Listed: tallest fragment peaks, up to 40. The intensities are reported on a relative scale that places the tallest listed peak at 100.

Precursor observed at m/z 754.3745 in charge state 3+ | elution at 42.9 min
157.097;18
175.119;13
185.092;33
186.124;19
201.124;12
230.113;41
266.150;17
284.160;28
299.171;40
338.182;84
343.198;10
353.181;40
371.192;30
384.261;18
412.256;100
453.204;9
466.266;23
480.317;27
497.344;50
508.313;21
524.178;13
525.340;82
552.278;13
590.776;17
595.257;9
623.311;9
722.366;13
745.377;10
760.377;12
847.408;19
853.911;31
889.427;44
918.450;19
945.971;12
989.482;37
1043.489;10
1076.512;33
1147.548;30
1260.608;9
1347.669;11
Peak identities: 157.097 a2, 175.119 y1, 185.092 b2, 201.124 internal SI, 230.113 internal ASA, 266.150 b3-H2O, 284.160 b3, 338.182 y2, 343.198 a4, 353.181 b4-H2O, 371.192 b4, 466.266 b5-H2O, 552.278 y4, 623.311 y5, 760.377 y6, 847.408 y7, 853.911 y17 2+, 889.427 y18 2+, 918.450 y8, 945.971 y19 2+, 989.482 y9, 1076.512 y10, 1147.548 y11, 1347.669 y13
Sequence: SPVSIAGSNTSLASAASHAVDYR
Match confidence: confident, 99%
PTMs: none; Formula: C95H153N29O35; Calculated mass: 2260.1084 Da; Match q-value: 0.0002; Protein's organism: Psylliodes chrysocephalus

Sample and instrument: Taxonomy: Psylliodes chrysocephalus. Proteolytic enzyme: trypsin. Spectra from Q Exactive, fragmentation method HCD.